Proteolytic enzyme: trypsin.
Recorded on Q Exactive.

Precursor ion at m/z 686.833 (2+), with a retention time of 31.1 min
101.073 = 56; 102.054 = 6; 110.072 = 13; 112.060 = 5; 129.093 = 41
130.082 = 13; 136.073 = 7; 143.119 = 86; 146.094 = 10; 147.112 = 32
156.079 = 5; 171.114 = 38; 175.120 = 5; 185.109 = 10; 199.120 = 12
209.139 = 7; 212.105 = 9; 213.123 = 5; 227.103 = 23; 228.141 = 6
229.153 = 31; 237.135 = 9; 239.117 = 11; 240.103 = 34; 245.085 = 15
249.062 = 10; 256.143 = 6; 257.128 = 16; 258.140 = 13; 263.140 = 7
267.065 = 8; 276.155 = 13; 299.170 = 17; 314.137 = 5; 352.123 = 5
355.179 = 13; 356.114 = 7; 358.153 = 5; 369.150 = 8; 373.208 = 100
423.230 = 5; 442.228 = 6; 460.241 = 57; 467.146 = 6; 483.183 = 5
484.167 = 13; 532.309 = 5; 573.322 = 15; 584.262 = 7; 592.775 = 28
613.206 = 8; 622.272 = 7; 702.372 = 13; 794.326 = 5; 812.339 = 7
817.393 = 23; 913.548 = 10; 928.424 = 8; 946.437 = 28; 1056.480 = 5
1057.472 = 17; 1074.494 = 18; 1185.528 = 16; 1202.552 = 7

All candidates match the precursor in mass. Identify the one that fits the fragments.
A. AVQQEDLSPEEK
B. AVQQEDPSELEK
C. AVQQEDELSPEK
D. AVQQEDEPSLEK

C, that is, AVQQEDELSPEK. Ion matches (b and y): 9 for A, 9 for B, 12 for C and 10 for D.

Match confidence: 99%
Ions assigned: y3 = 373.208, a2 = 143.119, y4 = 460.241, b2 = 171.114, y1 = 147.112, y10-18^2+ = 592.775, y8 = 946.437, y7 = 817.393, int PE = 227.103, y9 = 1074.494, y9-17 = 1057.472, b3 = 299.170, y10-17 = 1185.528, y5 = 573.322, y2 = 276.155, y6 = 702.372, y8-18 = 928.424, y10 = 1202.552, y4-18 = 442.228, immonium E = 102.054, y9-18 = 1056.480